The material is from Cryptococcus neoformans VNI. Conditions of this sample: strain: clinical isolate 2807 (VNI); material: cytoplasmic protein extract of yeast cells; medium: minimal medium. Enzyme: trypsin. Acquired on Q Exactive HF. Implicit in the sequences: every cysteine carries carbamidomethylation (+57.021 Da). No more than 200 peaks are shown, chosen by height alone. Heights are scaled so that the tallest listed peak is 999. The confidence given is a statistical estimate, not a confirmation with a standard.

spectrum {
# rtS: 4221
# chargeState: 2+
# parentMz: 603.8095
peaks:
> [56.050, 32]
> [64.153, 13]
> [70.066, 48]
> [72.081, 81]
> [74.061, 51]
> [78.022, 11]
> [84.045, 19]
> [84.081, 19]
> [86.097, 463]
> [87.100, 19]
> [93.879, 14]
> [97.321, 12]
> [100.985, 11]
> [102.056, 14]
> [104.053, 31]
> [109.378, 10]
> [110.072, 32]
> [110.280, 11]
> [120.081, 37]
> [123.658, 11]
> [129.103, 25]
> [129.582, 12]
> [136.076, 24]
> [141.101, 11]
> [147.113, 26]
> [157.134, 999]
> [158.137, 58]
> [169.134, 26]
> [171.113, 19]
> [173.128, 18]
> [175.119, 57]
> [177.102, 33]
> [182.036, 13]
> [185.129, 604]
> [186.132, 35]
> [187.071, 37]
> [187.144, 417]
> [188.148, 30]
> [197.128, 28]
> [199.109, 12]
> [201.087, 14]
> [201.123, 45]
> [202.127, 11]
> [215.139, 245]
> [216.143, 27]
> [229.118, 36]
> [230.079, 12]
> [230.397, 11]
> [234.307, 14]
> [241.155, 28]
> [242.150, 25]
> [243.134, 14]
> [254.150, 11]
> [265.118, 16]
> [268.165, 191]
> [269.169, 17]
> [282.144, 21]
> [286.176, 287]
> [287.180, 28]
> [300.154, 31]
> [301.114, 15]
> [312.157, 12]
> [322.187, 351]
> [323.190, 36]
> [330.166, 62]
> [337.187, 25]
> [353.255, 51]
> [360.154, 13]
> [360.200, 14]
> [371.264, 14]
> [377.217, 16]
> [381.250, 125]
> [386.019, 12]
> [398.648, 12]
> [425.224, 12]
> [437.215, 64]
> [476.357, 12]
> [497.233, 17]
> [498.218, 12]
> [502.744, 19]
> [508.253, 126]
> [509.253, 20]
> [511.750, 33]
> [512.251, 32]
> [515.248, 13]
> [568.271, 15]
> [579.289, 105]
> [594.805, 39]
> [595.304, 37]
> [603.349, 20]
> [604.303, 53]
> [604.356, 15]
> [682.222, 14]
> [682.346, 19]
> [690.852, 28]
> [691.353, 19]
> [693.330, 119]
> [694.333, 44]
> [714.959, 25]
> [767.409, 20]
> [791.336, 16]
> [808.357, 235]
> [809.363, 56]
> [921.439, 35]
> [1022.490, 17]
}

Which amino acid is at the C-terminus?
Arginine, i.e. R.

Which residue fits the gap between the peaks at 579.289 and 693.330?
The difference is 114.041, which corresponds to asparagine (N), residue mass 114.043.

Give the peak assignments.
y1 175.12, y2 322.19, y3 437.22, y4 508.25, y5 579.29, y6 693.33, y7 808.36, y8 921.44, y9 1022.49, y9++ 511.75, b2 185.13, b3 286.18, y7-NH3 791.34, y9-H2O++ 502.74, b3-H2O 268.17, b4-H2O 381.25, b7-NH3 682.35, a2 157.13, parent-H2O++ 594.81, internal AD 187.07, internal IT-CO 187.14, internal IT-H2O 197.13, internal ID-CO 201.12, internal IT 215.14, internal ID 229.12, internal DN 230.08, internal DNA 301.11, internal TID-H2O 312.16, internal TID 330.17, imm T 74.06, imm L/I 86.10, imm F 120.08, imm L/I isotope 87.10, a2 isotope 158.14, b2 isotope 186.13, internal IT-CO isotope 188.15, internal ID-CO isotope 202.13, internal IT isotope 216.14, b3-H2O isotope 269.17, b3 isotope 287.18, y2 isotope 323.19, y4 isotope 509.25, y9++ isotope 512.25, parent-H2O++ isotope 595.30, y6 isotope 694.33, y7 isotope 809.36

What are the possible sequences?
AITIDNAADFR
Match probability: 0.99

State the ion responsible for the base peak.
m/z 157.134 represents a2, namely the first 2 residues (AI), charge 1+, minus CO.

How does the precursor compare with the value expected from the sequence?
From the calculated m/z, 603.8093, an error of +0.3 ppm follows.

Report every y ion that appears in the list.
y1, y2, y3, y4, y5, y6, y7, y8 and y9.